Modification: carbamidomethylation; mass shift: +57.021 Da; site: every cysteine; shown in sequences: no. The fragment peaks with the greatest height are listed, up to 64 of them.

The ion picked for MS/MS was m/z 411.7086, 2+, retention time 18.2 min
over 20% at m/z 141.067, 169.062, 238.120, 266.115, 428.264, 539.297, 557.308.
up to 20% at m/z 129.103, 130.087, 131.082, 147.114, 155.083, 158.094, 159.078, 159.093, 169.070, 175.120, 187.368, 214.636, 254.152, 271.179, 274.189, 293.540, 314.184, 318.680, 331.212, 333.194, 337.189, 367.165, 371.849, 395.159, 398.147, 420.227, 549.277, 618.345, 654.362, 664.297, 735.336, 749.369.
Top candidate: D(-h2o)APEPGVR [85%]
Mods: dehydration on D1
Chemical formula: C35H55N11O12
Calculated monoisotopic mass: 821.4032 Da
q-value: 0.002
Neutral mass: 821.403 Da
Order taken from the database: D1-A2
Assigned peaks: {"428.264": "y4", "238.120": "a3", "141.067": "a2", "266.115": "b3", "557.308": "y5", "539.297": "y5-H2O", "169.062": "b2", "175.120": "y1", "654.362": "y6", "214.636": "y4²⁺", "331.212": "y3", "254.152": "PGV internal", "158.094": "y1-NH3", "155.083": "PG internal", "314.184": "y3-NH3", "318.680": "y6-H2O²⁺", "274.189": "y2", "395.159": "b4", "367.165": "a4"}

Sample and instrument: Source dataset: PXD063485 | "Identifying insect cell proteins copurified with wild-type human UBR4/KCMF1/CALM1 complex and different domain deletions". Species of origin: Trichoplusia ni. Recorded for this sample: strain: High Five cells; material: purified recombinant human UBR4/KCMF1/CALM1 complex with copurified insect proteins; extract: HisTrap affinity and size-exclusion purification. The proteins underwent trypsin digestion. Instrument: Orbitrap Exploris 480, HCD.